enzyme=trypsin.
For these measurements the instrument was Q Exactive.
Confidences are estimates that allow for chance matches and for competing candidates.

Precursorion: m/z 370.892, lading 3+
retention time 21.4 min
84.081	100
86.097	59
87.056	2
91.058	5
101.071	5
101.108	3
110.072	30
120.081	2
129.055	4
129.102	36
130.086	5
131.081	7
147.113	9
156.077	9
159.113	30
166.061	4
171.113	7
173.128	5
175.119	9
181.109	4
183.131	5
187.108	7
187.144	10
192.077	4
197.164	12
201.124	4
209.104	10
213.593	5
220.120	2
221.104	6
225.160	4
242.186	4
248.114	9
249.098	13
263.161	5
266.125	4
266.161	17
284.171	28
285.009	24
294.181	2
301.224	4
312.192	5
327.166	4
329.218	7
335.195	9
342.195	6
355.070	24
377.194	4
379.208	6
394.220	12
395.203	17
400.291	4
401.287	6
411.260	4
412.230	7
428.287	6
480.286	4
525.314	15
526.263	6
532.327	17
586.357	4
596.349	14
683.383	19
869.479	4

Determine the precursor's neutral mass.
1109.654 Da. Working: subtract the proton mass 1.00728 from the m/z, then multiply by 3.

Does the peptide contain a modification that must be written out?
No, nothing to report.

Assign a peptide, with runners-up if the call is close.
{"KISVSALQHK": "99%"}

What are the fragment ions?
imm. K-NH3: 84.081
imm. L/I: 86.097
y1-H2O+: 129.102
imm. H: 110.072
y2+: 284.171
y6+: 683.383
y3-NH3+: 395.203
y2-H2O+: 266.161
y4+: 525.314
y5+: 596.349
y3-H2O+: 394.220
y1+: 147.113
b3+: 329.218
y3+: 412.230
b4+: 428.287
LQH internal: 379.208
y6++: 342.195
b3-NH3+: 312.192
imm. Q: 101.071
y1-NH3+: 130.086
y4++: 263.161
y8+: 869.479
b2+: 242.186
a4+: 400.291
b4-NH3+: 411.260
b2-NH3+: 225.160
b6+: 586.357
a3+: 301.224
a1+: 101.108

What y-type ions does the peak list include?
y1, y2, y3, y4, y5, y6 and y8.